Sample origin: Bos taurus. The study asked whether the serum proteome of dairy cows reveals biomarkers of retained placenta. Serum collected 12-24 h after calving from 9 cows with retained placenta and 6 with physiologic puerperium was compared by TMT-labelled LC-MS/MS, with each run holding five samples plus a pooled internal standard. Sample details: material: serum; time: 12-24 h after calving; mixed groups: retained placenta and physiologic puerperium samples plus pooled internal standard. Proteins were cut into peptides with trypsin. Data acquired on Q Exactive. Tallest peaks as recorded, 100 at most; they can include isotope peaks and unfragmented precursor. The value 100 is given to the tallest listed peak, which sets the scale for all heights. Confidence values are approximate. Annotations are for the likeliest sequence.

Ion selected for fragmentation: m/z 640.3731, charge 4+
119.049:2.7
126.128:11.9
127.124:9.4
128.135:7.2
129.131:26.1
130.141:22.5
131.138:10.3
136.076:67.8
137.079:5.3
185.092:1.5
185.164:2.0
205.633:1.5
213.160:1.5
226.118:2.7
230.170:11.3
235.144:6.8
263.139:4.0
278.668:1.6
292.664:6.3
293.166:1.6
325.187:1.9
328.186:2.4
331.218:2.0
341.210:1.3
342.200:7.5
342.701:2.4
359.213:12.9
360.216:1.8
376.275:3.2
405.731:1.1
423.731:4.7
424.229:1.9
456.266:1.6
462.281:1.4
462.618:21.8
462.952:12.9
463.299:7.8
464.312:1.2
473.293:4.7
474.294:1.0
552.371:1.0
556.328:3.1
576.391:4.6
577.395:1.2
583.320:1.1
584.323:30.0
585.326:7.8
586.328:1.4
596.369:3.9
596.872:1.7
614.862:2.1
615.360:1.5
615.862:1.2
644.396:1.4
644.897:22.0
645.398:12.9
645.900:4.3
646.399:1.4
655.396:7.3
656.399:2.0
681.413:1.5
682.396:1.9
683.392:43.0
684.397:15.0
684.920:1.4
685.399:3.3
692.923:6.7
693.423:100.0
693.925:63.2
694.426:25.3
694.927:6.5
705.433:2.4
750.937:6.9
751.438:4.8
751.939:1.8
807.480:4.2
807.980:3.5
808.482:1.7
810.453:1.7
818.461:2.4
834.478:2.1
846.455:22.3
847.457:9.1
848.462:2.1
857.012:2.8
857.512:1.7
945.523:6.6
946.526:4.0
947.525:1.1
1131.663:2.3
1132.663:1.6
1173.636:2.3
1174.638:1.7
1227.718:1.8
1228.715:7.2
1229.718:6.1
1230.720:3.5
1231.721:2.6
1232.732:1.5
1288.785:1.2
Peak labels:
m/z 376.275: y1 +K[+229.1629]
m/z 576.391: y3 +LS
m/z 705.433: y4 +E
m/z 834.478: y5 +E
m/z 596.369: y6++ +K[+229.1629]
m/z 1288.785: y7 +P
m/z 644.897: y7++
m/z 693.423: y8++ +P
m/z 462.618: y8+++
m/z 750.937: y9++ +D
m/z 807.480: y10++ +L
m/z 857.012: y11++ +V
m/z 359.213: b1 +[+229.1629]-E
m/z 456.266: b2 +P
m/z 584.323: b3 +Q
m/z 683.392: b4 +V
m/z 846.455: b5 +Y
m/z 945.523: b6 +V
m/z 1173.636: b8 +LD
m/z 331.218: a1
m/z 556.328: a3
m/z 655.396: a4
m/z 818.461: a5
m/z 185.164: int. VL-CO
m/z 213.160: int. VL
m/z 226.118: int. PQ
m/z 235.144: int. VY-CO
m/z 263.139: int. VY
m/z 325.187: int. PQV
m/z 328.186: int. VLD
m/z 552.371: int. PPK[+229.1629]
m/z 681.413: int. PPK[+229.1629]E
m/z 810.453: int. PPK[+229.1629]EE
m/z 136.076: imm(Y)
m/z 230.170: whole tag
m/z 126.128: reporter
m/z 127.124: reporter
m/z 128.135: reporter
m/z 129.131: reporter
m/z 130.141: reporter
m/z 131.138: reporter
m/z 137.079: imm(Y) isotope
m/z 360.216: b1 isotope
m/z 462.952: y8+++ isotope
m/z 577.395: y3 isotope
m/z 585.326: b3 isotope
m/z 586.328: b3 2nd isotope
m/z 596.872: y6++ isotope
m/z 645.398: y7++ isotope
m/z 645.900: y7++ 2nd isotope
m/z 646.399: y7++ 3rd isotope
m/z 656.399: a4 isotope
m/z 684.397: b4 isotope
m/z 685.399: b4 2nd isotope
m/z 693.925: y8++ isotope
m/z 694.426: y8++ 2nd isotope
m/z 694.927: y8++ 3rd isotope
m/z 751.438: y9++ isotope
m/z 751.939: y9++ 2nd isotope
m/z 807.980: y10++ isotope
m/z 808.482: y10++ 2nd isotope
m/z 847.457: b5 isotope
m/z 848.462: b5 2nd isotope
m/z 857.512: y11++ isotope
m/z 946.526: b6 isotope
m/z 947.525: b6 2nd isotope
m/z 1174.638: b8 isotope
Proposed peptide: [+229.1629]-EPQVYVLDPPK[+229.1629]EELSK[+229.1629]
How sure: confident, 99%
PTMs: a TMT 6/10/11-plex tag on the N-terminus, a TMT 6/10/11-plex tag on K11 and a TMT 6/10/11-plex tag on K16; Calculated mass: 2557.4612 Da; Precursor mass error: +0.8 ppm; Bond coverage: 14 of 15; Measured neutral mass: 2557.463 Da